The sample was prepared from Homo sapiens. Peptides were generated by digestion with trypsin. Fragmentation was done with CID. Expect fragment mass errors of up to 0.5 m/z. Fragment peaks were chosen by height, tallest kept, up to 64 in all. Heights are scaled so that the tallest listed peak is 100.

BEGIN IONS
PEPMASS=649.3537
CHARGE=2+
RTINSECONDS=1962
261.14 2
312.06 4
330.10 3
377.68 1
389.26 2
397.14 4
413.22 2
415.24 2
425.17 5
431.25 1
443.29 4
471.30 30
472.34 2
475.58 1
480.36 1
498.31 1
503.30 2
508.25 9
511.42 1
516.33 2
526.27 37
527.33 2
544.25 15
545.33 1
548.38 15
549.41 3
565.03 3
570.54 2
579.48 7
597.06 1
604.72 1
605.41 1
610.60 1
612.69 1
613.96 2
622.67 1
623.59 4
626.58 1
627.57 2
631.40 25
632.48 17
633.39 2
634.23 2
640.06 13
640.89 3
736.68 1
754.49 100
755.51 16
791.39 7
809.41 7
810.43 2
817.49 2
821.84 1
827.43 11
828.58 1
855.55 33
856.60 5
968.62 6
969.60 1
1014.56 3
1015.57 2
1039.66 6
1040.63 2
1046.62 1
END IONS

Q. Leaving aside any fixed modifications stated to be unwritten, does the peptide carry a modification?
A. Modifications to report: none.

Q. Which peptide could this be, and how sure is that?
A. EEALTPSVPINK
ID confidence: 0.99

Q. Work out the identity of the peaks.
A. 261.14: y2 | 471.30: y4 | 570.54: y5 | 754.49: y7 | 855.55: y8 | 968.62: y9 | 1039.66: y10 | 330.10: b3 | 443.29: b4 | 544.25: b5 | 827.43: b8 | 312.06: b3-H2O | 425.17: b4-H2O | 526.27: b5-H2O | 809.41: b8-H2O | 640.06: p-H2O 2+ | 472.34: y4 13C | 527.33: b5-H2O 13C | 545.33: b5 13C | 755.51: y7 13C | 810.43: b8-H2O 13C | 828.58: b8 13C | 856.60: y8 13C | 969.60: y9 13C | 1040.63: y10 13C

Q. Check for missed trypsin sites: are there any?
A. Missed sites: 0.

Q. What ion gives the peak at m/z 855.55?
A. m/z 855.55, ion y8, the last 8 residues (TPSVPINK), charge 1+.

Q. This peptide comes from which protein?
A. DNA topoisomerase 2-beta (TOP2B, Q02880), residues 1288 to 1299.

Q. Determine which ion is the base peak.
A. m/z 754.49 is assigned as y7, that is, the last 7 residues (PSVPINK), charge 1+.